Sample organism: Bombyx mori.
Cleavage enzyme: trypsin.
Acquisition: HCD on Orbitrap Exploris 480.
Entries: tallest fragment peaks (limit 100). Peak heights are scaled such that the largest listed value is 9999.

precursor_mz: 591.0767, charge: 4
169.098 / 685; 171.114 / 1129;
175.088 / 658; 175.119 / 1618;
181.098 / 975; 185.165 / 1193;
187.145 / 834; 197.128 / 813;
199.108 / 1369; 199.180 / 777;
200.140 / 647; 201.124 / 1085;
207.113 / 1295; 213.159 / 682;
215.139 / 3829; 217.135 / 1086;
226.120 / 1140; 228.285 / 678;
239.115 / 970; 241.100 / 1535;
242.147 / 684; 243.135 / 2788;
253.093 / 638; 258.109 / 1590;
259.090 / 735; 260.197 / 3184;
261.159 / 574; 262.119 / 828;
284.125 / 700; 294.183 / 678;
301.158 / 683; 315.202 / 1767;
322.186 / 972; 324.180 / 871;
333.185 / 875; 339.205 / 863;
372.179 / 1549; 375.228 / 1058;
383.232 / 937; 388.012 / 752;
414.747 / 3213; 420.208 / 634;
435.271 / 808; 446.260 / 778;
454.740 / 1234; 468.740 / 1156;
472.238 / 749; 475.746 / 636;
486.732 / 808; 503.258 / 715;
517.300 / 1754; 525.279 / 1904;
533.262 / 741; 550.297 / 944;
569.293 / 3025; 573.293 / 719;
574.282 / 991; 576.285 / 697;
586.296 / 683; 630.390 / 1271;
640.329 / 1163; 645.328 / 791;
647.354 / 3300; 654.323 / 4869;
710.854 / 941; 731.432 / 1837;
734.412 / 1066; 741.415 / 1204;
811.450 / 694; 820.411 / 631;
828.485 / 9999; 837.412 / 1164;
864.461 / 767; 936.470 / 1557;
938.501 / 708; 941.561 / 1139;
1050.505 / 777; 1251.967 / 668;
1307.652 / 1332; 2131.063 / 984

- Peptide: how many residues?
  A total of 21 residues.

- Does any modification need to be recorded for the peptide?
  No, none.

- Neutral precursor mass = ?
  Evaluating 4 × (m/z − 1.00728) gives 2360.278 Da.

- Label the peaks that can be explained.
  y(2) (260.197), y(3) (375.228), y(4) (446.260), y(5) (517.300), y(6) (630.390), y(7) (731.432), y(8) (828.485), y(8)^2+ (414.747), y(9) (941.561), b(2) (239.115), b(7) (837.412), b(8) (936.470), b(8)^2+ (468.740), b(9)^2+ (525.279), b(11) (1307.652), b(11)^2+ (654.323), b(12)^2+ (710.854), y(8)-17 (811.450), b(11)-18^2+ (645.328), internal-AAD (258.109), internal-LEE (372.179), internal-PTLA (383.232), internal-PTLAAD (569.293)

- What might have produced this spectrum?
  #1 THKHDAFVLEEILPTLAADLK, very strong, 99%

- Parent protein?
  Vitellogenin (VG, Q27309), residues 603 to 623; number of other genes with the same peptide: 1.

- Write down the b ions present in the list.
  b2, b7, b8, b9, b11 and b12.